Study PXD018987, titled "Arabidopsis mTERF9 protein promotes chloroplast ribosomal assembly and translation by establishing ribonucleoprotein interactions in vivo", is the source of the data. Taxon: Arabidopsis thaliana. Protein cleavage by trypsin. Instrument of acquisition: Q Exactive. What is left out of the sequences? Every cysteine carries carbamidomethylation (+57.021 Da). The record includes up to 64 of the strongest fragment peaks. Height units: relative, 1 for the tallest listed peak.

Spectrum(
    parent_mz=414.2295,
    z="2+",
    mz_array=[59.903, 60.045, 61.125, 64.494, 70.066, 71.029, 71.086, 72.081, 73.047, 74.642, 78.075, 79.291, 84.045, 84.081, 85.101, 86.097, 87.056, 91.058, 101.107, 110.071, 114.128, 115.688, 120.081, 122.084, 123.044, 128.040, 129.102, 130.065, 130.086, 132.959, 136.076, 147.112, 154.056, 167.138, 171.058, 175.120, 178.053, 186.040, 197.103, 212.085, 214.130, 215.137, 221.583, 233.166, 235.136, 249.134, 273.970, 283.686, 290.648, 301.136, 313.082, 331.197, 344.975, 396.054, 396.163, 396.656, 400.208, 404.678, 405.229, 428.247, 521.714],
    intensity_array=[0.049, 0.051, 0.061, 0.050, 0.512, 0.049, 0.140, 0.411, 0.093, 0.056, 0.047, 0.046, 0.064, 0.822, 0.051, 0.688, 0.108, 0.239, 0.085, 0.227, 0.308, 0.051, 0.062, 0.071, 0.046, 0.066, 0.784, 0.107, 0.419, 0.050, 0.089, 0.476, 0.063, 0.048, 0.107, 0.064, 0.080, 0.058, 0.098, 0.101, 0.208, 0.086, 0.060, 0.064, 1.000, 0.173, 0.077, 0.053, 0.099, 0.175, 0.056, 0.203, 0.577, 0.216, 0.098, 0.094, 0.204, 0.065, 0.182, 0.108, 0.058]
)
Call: GRWPPSK
Estimated confidence: moderate
Matched peaks:
m/z 60.045: immonium S
m/z 70.066: immonium P
m/z 84.081: immonium K-NH3
m/z 101.107: immonium K
m/z 129.102: y1-H2O
m/z 130.086: y1-NH3
m/z 147.112: y1
m/z 197.103: b2-NH3
m/z 214.130: b2
m/z 249.134: b4++
m/z 331.197: y3
m/z 400.208: b3
m/z 405.229: prec-H2O++
m/z 428.247: y4